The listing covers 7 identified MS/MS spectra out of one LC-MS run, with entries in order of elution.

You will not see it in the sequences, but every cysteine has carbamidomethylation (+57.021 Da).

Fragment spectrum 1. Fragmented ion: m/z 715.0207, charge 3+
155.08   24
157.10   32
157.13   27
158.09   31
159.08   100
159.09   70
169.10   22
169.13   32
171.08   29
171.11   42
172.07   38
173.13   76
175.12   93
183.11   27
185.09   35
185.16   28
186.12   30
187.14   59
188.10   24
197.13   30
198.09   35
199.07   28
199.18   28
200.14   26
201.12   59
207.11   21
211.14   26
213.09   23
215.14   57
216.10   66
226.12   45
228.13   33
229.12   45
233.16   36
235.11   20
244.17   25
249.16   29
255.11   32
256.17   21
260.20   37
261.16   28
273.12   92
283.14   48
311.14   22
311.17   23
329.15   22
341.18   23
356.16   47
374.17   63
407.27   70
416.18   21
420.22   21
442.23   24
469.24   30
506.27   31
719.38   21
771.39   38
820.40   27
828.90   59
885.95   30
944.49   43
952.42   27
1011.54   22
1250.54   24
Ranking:
* TGNTLN[+0.9840]GKDTEWRFDFIK 0.85
Fragment annotation: y2 at 260.20; y3 at 407.27; y7 at 1011.54; y7^2+ at 506.27; y12^2+ at 771.39; y13^2+ at 828.90; b2 at 159.08; b3 at 273.12; b4 at 374.17; y13-NH3^2+ at 820.40; b3-H2O at 255.11; b4-H2O at 356.16; b5-H2O at 469.24; int(N[+0.9840]GKD) at 416.18; W immonium at 159.09

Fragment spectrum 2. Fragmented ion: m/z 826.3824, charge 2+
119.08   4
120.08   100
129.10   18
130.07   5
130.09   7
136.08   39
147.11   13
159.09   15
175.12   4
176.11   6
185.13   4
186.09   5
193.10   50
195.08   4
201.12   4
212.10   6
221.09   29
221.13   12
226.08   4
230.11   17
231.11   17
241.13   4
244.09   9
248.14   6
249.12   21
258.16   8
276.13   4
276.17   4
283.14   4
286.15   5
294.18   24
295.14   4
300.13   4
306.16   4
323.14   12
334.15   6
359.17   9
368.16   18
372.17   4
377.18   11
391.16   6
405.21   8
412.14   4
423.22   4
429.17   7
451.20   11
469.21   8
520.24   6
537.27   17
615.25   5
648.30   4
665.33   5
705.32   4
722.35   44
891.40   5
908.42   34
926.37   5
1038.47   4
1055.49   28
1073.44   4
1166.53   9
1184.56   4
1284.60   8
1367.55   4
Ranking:
* GYFTQFWGQNQ[+0.9840]FK 0.95
Fragment annotation: y1 at 147.11; y2 at 294.18; y3 at 423.22; y4 at 537.27; y5 at 665.33; y6 at 722.35; y7 at 908.42; y8 at 1055.49; y10 at 1284.60; b2 at 221.09; b3 at 368.16; b4 at 469.21; y1-H2O at 129.10; y1-NH3 at 130.09; y2-H2O at 276.17; y3-H2O at 405.21; y4-NH3 at 520.24; y5-NH3 at 648.30; y6-NH3 at 705.32; y7-NH3 at 891.40; y8-NH3 at 1038.47; y9-NH3 at 1166.53; b4-H2O at 451.20; a2 at 193.10; int(GQ) at 186.09; int(TQ-H2O) at 212.10; int(FT-CO) at 221.13; int(TQ) at 230.11; int(FT-H2O) at 231.11; int(NQ[+0.9840]) at 244.09; int(QF-CO) at 248.14; int(FT) at 249.12; int(QF) at 276.13; int(GQN) at 300.13; int(FW-CO) at 306.16; int(FW) at 334.15; int(FTQ-H2O) at 359.17; int(FTQ) at 377.18; int(NQ[+0.9840]F) at 391.16; int(GQNQ[+0.9840]) at 429.17; F immonium at 120.08; Y immonium at 136.08; W immonium at 159.09

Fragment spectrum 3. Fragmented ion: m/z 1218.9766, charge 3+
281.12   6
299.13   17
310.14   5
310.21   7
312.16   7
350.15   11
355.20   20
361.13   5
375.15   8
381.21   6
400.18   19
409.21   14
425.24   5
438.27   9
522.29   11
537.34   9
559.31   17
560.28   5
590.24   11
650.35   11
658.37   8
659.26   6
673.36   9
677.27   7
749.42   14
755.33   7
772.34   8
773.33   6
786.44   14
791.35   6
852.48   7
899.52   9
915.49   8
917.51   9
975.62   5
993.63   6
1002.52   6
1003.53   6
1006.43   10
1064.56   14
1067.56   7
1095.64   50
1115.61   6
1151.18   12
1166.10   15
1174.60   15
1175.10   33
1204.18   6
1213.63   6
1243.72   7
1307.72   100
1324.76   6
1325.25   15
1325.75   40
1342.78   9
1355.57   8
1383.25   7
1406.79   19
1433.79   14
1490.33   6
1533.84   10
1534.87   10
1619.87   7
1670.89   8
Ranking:
* NTTTGDSLTDPDHPLILESLKVPDPVIQVSVEPK 0.90
Fragment annotation: y5 at 559.31; y6 at 658.37; y7 at 786.44; y8 at 899.52; y10 at 1095.64; y12 at 1307.72; y13 at 1406.79; y14 at 1534.87; y24^2+ at 1325.25; b6 at 590.24; b7 at 677.27; b10 at 1006.43; b13 at 1355.57; b22^2+ at 1174.60; y3-H2O at 355.20; b3-H2O at 299.13; b4-H2O at 400.18; b7-H2O at 659.26; b8-H2O at 772.34; b8-NH3 at 773.33; b22-NH3^2+ at 1166.10; int(PDP) at 310.14; int(PVI) at 310.21; int(VPD) at 312.16; int(PDH) at 350.15; int(TGDS) at 361.13; int(TTGD) at 375.15; int(VPDP) at 409.21; int(DPVI) at 425.24; int(PVIQ) at 438.27; int(PDPVI) at 522.29; int(PVIQV) at 537.34; int(PDHPL) at 560.28; int(PDPVIQ) at 650.35; int(PDHPLI) at 673.36; b22^2+ M+1 at 1175.10; y24^2+ M+1 at 1325.75

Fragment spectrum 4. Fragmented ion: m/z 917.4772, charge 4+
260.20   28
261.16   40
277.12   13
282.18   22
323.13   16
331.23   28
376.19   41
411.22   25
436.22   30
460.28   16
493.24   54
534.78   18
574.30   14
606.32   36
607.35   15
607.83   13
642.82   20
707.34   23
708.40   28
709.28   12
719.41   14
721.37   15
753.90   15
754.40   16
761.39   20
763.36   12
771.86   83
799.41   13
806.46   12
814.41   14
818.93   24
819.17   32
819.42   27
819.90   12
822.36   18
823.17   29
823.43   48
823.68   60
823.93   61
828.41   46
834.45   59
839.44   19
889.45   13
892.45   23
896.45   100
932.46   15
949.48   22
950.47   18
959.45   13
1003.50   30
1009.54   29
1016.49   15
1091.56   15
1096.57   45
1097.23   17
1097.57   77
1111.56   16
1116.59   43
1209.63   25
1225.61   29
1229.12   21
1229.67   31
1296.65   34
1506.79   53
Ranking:
* FLDPPLHEFLPHTDEEIKPLAESLGMTFEALK selected as M+2 0.99
Fragment annotation: y2 at 260.20; y3 at 331.23; y4 at 460.28; y5 at 607.35; y6 at 708.40; y7 at 839.44; y8 at 896.45; y9 at 1009.54; y11 at 1225.61; y12 at 1296.65; y14 at 1506.79; y14^2+ at 753.90; y20^2+ at 1111.56; y22^3+ at 819.42; y29^3+ at 1097.23; y29^4+ at 823.17; b2 at 261.16; b3 at 376.19; b8 at 949.48; b10 at 1209.63; b16^2+ at 959.45; int(PLA) at 282.18; int(PLAE) at 411.22; int(PPLHE) at 574.30; int(PHTDEE) at 709.28; int(PPLHEF) at 721.37; y14^2+ M+1 at 754.40; y29^4+ M+1 at 823.43; y29^4+ M+2 at 823.68; y29^4+ M+3 at 823.93; y29^3+ M+1 at 1097.57

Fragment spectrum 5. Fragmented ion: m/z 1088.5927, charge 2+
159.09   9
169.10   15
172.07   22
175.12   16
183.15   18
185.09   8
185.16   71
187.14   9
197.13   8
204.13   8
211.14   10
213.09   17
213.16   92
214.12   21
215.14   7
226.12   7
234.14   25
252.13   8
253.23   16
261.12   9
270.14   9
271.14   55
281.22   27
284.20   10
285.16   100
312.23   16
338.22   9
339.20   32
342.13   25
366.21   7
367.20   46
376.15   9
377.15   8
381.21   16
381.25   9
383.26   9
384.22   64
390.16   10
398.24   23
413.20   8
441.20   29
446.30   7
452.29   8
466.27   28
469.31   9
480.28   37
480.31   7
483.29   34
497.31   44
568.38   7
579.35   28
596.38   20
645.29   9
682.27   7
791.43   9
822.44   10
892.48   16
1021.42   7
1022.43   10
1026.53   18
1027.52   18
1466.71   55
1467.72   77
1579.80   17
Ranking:
* VIVNGIIPDEVGFFNDVISK selected as M+1 0.90
Fragment annotation: y2 at 234.14; y4 at 446.30; y7 at 822.44; y9 at 1026.53; y13 at 1466.71; y14 at 1579.80; b2 at 213.16; b3 at 312.23; b5 at 483.29; b6 at 596.38; b5-NH3 at 466.27; b6-NH3 at 579.35; a2 at 185.16; a6 at 568.38; int(VNG) at 271.14; int(GII) at 284.20; int(NGI) at 285.16; int(PDE) at 342.13; int(FND) at 377.15; int(GIIP) at 381.25; int(IVNG) at 384.22; int(NGII) at 398.24; int(PDEV) at 441.20; int(PDEVGF) at 645.29; y9 M+1 at 1027.52; y13 M+1 at 1467.72

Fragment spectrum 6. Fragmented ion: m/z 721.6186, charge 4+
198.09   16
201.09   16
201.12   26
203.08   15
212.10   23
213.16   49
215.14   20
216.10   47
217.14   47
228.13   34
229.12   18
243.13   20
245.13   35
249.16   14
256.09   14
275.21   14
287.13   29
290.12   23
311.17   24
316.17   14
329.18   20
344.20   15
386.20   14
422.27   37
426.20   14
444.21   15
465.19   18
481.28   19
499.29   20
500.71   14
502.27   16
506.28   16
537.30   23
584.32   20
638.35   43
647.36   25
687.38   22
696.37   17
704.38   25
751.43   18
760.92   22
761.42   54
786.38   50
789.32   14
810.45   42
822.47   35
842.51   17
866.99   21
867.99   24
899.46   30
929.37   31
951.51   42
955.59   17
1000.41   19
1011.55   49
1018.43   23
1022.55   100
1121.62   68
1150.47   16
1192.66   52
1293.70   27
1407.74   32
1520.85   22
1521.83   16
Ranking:
* AVGSEANCASAMIVLNTAVAEALTDFKK selected as M+2 0.99
Fragment annotation: y2 at 275.21; y3 at 422.27; y4 at 537.30; y5 at 638.35; y6 at 751.43; y7 at 822.47; y8 at 951.51; y9 at 1022.55; y10 at 1121.62; y11 at 1192.66; y12 at 1293.70; y12^2+ at 647.36; y13 at 1407.74; y13^2+ at 704.38; y14^2+ at 760.92; y15^2+ at 810.45; y16^2+ at 866.99; y19^2+ at 1011.55; b3 at 228.13; b5 at 444.21; b8 at 789.32; b11 at 1018.43; b5-H2O at 426.20; b10-H2O at 929.37; b11-H2O at 1000.41; int(NT-H2O) at 198.09; int(EA) at 201.09; int(AM) at 203.08; int(IV) at 213.16; int(LT) at 215.14; int(NT) at 216.10; int(MI-CO) at 217.14; int(MI) at 245.13; int(NTA) at 287.13; int(SAM) at 290.12; int(LNT-H2O) at 311.17; int(AMI) at 316.17; int(LNT) at 329.18; int(MIV) at 344.20; int(NTAV) at 386.20; y14^2+ M+1 at 761.42

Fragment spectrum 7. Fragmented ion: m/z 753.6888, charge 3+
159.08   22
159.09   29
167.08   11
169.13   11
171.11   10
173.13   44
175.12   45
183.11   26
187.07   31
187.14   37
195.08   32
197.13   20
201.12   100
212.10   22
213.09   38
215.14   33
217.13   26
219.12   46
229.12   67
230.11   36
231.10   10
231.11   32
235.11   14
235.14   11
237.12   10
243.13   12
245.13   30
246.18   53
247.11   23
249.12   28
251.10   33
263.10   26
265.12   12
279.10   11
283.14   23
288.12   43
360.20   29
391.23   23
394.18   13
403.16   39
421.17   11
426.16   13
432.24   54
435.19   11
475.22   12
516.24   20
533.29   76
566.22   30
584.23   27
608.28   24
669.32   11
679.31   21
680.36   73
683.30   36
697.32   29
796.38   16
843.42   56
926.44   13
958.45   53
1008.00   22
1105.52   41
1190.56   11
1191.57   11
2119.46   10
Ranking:
* IN[+0.9840]GFTYVETQFDYFTGEVK 0.98
Fragment annotation: y2 at 246.18; y4 at 432.24; y5 at 533.29; y6 at 680.36; y7 at 843.42; y8 at 958.45; y9 at 1105.52; b2 at 229.12; b6 at 697.32; b7 at 796.38; y10-H2O^2+ at 608.28; b5-H2O at 516.24; b6-H2O at 679.31; a2 at 201.12; a6 at 669.32; int(TGE) at 288.12; int(N[+0.9840]GFT) at 421.17; int(FDY) at 426.16; int(FTGE) at 435.19

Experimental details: Protein cleavage by trypsin. Mass spectrometer: Q Exactive. Fragmentation method: HCD.